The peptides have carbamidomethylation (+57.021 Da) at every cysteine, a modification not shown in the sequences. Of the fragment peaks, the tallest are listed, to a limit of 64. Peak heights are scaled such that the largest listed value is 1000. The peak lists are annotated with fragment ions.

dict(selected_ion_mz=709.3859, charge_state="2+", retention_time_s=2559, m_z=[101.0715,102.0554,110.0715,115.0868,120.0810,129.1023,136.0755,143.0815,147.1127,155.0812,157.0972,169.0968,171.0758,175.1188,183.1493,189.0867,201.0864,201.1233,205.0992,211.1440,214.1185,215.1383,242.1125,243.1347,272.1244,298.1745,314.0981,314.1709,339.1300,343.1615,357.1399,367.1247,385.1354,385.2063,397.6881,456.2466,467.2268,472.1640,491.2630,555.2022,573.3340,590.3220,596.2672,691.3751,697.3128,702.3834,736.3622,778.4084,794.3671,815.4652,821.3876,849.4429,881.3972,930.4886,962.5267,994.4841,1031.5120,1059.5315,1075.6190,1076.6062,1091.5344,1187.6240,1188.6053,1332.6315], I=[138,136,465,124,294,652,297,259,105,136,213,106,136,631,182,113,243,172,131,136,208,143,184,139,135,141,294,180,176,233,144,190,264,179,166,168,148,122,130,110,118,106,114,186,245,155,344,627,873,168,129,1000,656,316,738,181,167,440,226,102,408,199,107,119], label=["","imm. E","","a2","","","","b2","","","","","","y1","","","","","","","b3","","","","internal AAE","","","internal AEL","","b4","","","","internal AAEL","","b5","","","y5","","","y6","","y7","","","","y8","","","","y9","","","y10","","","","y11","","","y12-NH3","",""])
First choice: AAAELLASTVATGSR
How sure: 99%
PTMs: none; Theoretical neutral mass: 1416.7573 Da; Error: -0.0 ppm; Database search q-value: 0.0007; Measured neutral mass: 1416.757 Da; Peptide ends: one end was not made by the enzyme; Order not fixed by the main ion series: A11-S14

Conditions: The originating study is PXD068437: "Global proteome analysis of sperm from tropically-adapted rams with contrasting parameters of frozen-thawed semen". Sample: Ovis aries. The digesting enzyme was trypsin. Note that the instrument was Q Exactive Plus.